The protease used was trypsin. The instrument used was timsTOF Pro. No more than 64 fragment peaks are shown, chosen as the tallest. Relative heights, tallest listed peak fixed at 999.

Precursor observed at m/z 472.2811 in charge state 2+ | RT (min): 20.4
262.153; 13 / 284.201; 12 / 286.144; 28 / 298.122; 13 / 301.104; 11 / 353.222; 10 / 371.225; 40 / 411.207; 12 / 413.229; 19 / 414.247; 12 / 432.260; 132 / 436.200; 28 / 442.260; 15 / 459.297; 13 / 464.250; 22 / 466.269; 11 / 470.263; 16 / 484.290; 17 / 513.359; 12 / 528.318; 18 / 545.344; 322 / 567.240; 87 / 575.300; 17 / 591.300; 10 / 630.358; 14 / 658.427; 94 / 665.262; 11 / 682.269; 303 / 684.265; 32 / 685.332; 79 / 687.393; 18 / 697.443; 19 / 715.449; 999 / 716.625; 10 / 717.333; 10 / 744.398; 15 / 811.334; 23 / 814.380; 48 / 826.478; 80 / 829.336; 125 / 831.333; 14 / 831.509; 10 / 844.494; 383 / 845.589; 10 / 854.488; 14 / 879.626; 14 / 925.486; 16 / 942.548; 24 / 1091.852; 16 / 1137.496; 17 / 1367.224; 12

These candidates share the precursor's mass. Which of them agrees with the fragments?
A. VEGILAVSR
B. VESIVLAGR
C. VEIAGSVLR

Answer: A
Matching b and y ions: 7 for A, 2 for B and 3 for C.

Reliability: 99%
What each peak is:
ion	m/z
y2	262.153
int. GIL	284.201
b3	286.144
y4-H2O	414.247
y4	432.260
y5-NH3	528.318
y5	545.344
y6	658.427
y7-H2O	697.443
y7	715.449
y8-H2O	826.478
y8	844.494
Another precursor seems to contribute: LFDMTC(cam)R, 2+, precursor 471.71. Ions: y3 436.200, y4 567.240, y5 682.269, y6 829.336